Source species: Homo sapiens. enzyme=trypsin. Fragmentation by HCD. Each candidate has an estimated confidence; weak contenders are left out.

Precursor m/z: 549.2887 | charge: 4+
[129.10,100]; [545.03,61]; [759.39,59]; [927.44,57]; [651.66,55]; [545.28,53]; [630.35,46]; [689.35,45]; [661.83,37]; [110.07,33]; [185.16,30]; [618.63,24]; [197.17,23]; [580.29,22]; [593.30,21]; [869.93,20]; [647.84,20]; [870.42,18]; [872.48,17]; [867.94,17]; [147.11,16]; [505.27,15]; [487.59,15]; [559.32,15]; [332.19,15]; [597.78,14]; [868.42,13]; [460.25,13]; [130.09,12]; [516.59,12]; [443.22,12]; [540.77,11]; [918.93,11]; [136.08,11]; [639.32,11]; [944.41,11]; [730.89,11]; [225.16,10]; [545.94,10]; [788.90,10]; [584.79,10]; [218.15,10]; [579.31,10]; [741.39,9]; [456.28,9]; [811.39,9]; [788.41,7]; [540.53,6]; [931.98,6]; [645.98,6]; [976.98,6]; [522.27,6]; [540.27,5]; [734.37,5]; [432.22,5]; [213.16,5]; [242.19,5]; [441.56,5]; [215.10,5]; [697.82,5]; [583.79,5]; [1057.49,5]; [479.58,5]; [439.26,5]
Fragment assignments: y1 +K at 147.11 | y2 +A at 218.15 | y3 +N at 332.19 | y4 +Q at 460.25 | y5 +V at 559.32 | y6 +A at 630.35 | y7 +E at 759.39 | y8 +L at 872.48 | y9++ +H at 505.27 | y13++ at 730.89 | y13+++ at 487.59 | y14++ +D at 788.41 | y15++ +Y at 869.93 | y15+++ at 580.29 | y16++ +D at 927.44 | y16+++ at 618.63 | y17++ +V at 976.98 | y17+++ at 651.66 | y18+++ +L at 689.35 | b2 +KL at 242.19 | b4 +VD at 456.28 | b6 +YD at 734.37 | b10++ at 593.30 | b11++ +H at 661.83 | b11+++ at 441.56 | b13+++ +LE at 522.27 | b14+++ +A at 545.94 | b15++ +V at 867.94 | b16++ +Q at 931.98 | y1-H2O at 129.10 | y1-NH3 at 130.09 | y4-NH3 at 443.22 | y7-H2O at 741.39 | y16-NH3++ at 918.93 | b2-NH3 at 225.16 | b4-NH3 at 439.26 | b10-NH3++ at 584.79 | p-NH3++++ at 545.03 | int. LV-CO at 185.16 | int. LV at 213.16 | int. VD at 215.10 | immonium H at 110.07 | immonium Y at 136.08 | p-NH3++++ iso1 at 545.28
Match: KLVDYDSARHHLEAVQNAK
Conf.: near certain
Also possible: n/a
Theoretical neutral mass: 2193.1291 Da
Share of listed intensity explained: 82%
Protein match: Bridging integrator 2 (BIN2, Q9UBW5)
Position in protein: 145-163
Protein's organism: Homo sapiens
Observed mass: 2193.126 Da